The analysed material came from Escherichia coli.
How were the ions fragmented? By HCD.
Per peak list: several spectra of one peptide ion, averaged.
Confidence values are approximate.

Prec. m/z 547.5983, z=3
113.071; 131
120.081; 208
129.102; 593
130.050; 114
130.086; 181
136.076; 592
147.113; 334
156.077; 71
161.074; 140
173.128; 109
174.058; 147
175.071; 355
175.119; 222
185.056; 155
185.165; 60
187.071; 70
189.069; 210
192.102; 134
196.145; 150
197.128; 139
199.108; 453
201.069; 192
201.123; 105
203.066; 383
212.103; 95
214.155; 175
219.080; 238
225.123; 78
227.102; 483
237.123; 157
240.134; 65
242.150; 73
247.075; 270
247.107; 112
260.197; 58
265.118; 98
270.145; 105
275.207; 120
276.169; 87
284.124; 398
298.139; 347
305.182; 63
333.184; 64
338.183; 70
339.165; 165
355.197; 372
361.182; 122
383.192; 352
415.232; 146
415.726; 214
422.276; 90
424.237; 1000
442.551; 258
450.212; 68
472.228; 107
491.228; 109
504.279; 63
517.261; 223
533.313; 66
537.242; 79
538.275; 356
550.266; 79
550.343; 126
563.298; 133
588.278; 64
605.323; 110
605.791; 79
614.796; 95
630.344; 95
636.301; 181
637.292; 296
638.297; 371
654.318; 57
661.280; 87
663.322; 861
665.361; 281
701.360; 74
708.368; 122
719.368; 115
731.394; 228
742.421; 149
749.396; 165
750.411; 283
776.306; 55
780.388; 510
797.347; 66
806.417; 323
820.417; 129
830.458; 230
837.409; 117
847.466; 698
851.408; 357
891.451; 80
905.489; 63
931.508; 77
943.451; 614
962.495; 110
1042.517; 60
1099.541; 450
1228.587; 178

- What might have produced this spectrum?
  DSLPEGVYN[Deamidated]DQFKK (99%)

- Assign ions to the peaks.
  663.322: y11++
943.451: y7
129.102: y1-H2O
136.076: immonium Y
780.388: y6
1099.541: y9
284.124: internal PEG
203.066: b2
175.071: a2
383.192: internal PEGV
298.139: b3-H2O
147.113: y1
665.361: y5
442.551: y11+++
120.081: immonium F
130.086: y1-NH3
1228.587: y10
185.056: b2-H2O
275.207: y2
472.228: y7++
614.796: y10++
422.276: y3
661.280: internal PEGVYN[Deamidated]
605.791: y10-H2O++
533.313: y4-NH3
333.184: y5++
1042.517: y8
654.318: y11-H2O++